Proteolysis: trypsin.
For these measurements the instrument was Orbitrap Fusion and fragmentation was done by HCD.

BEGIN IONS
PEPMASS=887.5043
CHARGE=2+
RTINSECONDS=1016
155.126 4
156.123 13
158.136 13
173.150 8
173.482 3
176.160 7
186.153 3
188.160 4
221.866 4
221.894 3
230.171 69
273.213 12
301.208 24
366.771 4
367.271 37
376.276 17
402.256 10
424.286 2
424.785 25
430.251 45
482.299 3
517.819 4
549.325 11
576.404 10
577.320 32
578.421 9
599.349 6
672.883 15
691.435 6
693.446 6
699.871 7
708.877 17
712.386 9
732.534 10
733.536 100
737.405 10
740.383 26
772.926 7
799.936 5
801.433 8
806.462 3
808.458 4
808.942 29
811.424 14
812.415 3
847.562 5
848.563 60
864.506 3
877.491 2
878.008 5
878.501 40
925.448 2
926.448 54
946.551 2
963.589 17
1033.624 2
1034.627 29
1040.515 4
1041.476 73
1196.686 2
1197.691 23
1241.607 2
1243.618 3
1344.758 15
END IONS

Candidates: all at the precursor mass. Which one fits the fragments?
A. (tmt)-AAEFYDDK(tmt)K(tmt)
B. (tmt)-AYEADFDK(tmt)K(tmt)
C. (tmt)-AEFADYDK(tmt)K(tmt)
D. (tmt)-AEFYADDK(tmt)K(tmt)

D; (tmt)-AEFYADDK(tmt)K(tmt). The b and y ion matches total 11 for A, 8 for B, 14 for C and 20 for D.

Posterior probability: 99%
Ions assigned: 376.28 y1 | 733.54 y2 | 848.56 y3 | 963.59 y4 | 482.30 y4^2 | 1034.63 y5 | 517.82 y5^2 | 1197.69 y6 | 599.35 y6^2 | 1344.76 y7 | 672.88 y7^2 | 737.41 y8^2 | 301.21 b1 | 430.25 b2 | 577.32 b3 | 740.38 b4 | 811.42 b5 | 926.45 b6 | 1041.48 b7 | 699.87 b8^2 | 273.21 a1 | 402.26 a2 | 549.33 a3 | 712.39 a4 | 878.50 parent-H2O^2 | 230.17 whole tag